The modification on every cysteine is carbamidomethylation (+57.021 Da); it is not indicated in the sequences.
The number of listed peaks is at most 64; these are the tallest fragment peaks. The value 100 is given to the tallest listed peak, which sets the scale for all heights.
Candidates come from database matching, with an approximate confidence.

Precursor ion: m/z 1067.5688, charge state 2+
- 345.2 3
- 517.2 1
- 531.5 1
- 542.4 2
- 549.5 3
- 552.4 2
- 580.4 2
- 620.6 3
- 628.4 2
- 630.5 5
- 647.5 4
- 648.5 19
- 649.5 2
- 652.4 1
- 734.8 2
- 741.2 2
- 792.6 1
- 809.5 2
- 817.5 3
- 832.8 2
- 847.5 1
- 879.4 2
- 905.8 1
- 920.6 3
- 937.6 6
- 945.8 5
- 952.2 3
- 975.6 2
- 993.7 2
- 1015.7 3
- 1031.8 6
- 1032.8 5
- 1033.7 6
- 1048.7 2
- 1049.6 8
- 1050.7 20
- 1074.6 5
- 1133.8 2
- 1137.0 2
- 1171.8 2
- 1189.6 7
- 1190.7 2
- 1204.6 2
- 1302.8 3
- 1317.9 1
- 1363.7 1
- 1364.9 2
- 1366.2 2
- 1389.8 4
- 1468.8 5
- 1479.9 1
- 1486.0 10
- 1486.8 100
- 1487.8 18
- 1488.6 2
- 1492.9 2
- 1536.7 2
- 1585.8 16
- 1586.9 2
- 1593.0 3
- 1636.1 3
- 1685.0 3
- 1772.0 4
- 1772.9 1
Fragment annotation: y4 at 542.4; y6 +CD at 817.5; y9 +TGV at 1074.6; y10 +D at 1189.6; y11 +I at 1302.8; y12 +S at 1389.8; y13 +P at 1486.8; y14 +V at 1585.8; y15 +V at 1685.0; y16 +S at 1772.0; b5 at 549.5; b6 +V at 648.5; b9 +PSI at 945.8; b13 at 1317.9; b15 +CD at 1593.0; y13-H2O at 1468.8; b5-H2O at 531.5; b6-H2O at 630.5; a6 at 620.6; b6 13C at 649.5; y10 13C at 1190.7; y13 13C at 1487.8; y14 13C at 1586.9; y16 13C at 1772.9
First choice: K(+8.01)LISVVPSIDTGVCDQQTR(+10.01) (99%)
Intensity explained: 63%; Cleavages seen: 10 of 18; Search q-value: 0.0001; Species: Staphylococcus aureus; Observed mass: 2133.123 Da; Order not shown by the fragments: K1-I3, T11-V13, C14-D15, Q16-R19

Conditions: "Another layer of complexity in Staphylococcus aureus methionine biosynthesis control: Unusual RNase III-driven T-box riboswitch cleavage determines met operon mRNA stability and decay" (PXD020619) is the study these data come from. Organism(s): Staphylococcus aureus subsp. aureus str. Newman. The sample: strain: Newman; material: cells; medium: chemically defined medium without methionine; treatment: methionine addition after methionine deprivation; dose: 10 mM methionine. The peptides result from digestion with trypsin. Low-resolution MS/MS; allow 0.5 m/z on fragment masses.